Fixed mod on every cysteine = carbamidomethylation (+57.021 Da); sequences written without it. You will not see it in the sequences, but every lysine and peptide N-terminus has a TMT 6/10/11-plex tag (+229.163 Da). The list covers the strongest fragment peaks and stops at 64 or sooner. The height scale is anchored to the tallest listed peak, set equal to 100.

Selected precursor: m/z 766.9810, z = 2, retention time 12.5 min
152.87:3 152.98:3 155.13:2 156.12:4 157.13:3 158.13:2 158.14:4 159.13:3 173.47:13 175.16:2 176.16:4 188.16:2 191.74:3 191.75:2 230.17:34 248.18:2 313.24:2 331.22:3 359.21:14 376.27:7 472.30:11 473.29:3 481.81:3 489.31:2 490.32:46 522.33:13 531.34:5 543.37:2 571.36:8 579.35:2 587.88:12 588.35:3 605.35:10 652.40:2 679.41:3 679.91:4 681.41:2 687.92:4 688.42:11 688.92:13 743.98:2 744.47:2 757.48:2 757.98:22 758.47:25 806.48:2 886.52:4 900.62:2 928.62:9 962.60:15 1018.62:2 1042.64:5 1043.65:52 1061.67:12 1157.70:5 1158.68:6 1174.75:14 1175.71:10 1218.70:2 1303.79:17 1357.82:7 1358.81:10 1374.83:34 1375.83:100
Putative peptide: ELVKDNK
Estimated confidence: confident
PTMs: only the fixed ones
Error: -4.4 ppm
Matched intensity: 52%
Bonds covered: 6 of 6
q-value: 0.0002
Measured neutral mass: 1531.947 Da
Fragment matches: tag ion = 230.17 | a1 = 331.22 | b1 = 359.21 | y1 = 376.27 | b2 = 472.30 | y2-NH3 = 473.29 | y4++ = 481.81 | y2 = 490.32 | b5++ = 522.33 | y5++ = 531.34 | a3 = 543.37 | b3 = 571.36 | b6++ = 579.35 | y6++ = 587.88 | y3 = 605.35 | prec-H2O++ = 757.98 | prec-NH3++ = 758.47 | a4 = 900.62 | b4 = 928.62 | y4 = 962.60 | b5 = 1043.65 | y5 = 1061.67 | b6 = 1157.70 | y6 = 1174.75

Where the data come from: Sample from Thermochaetoides thermophila. Recorded for this sample: strain: CGMCC 3.17990; material: mycelium; medium: CCM medium; time: 3 days growth; temperature: 30, 50 and 55 °C mixed in one TMT set; fraction: 3. Proteolysis was carried out with trypsin. Instrument and fragmentation method: Q Exactive Plus, HCD.